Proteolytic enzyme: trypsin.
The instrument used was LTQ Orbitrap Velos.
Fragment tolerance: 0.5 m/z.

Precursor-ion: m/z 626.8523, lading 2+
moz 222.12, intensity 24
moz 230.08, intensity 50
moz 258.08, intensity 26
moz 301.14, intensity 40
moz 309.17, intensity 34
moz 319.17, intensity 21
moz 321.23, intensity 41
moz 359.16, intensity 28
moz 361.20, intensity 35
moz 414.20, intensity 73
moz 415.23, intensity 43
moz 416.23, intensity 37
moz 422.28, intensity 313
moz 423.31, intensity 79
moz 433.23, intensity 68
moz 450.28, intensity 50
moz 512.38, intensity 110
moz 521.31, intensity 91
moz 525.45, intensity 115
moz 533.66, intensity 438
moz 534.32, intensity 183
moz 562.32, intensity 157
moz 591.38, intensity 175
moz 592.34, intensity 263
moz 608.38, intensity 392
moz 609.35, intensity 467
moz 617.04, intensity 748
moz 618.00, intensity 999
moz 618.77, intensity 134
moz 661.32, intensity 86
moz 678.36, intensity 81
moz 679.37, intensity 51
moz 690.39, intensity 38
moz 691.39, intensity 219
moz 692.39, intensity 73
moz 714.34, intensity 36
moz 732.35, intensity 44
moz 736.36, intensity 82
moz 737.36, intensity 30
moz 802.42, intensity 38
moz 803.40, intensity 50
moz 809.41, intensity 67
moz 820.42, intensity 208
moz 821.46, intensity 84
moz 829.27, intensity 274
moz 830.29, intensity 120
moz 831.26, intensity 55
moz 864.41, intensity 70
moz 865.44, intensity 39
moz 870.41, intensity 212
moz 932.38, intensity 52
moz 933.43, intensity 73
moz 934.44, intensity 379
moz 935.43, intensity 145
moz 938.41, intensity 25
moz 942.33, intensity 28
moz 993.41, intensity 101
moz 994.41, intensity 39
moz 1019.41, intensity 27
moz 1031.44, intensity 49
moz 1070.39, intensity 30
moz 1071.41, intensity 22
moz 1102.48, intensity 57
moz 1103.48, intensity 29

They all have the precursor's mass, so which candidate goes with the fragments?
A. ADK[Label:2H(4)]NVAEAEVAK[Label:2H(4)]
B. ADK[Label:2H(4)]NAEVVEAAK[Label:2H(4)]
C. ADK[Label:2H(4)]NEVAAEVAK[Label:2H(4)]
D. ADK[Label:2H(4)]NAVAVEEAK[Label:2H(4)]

Option C, ADK[Label:2H(4)]NEVAAEVAK[Label:2H(4)]. Looking at matched b and y ions, we get 16 for A, 14 for B, 19 for C and 9 for D.

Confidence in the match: secure
Marked peaks:
- y2, 222.12
- b3-H2O, 301.14
- b3, 319.17
- y3, 321.23
- y4, 450.28
- y5, 521.31
- y10 2+, 533.66
- b5, 562.32
- y11 2+, 591.38
- y6, 592.34
- precursor-H2O 2+, 618.00
- b6, 661.32
- y7, 691.39
- y7 M+1, 692.39
- b7-H2O, 714.34
- b7, 732.35
- y8-H2O, 802.42
- y8, 820.42
- y8 M+1, 821.46
- b9, 932.38
- y9, 934.44
- y9 M+1, 935.43
- b10, 1031.44
- b11, 1102.48
- b11 M+1, 1103.48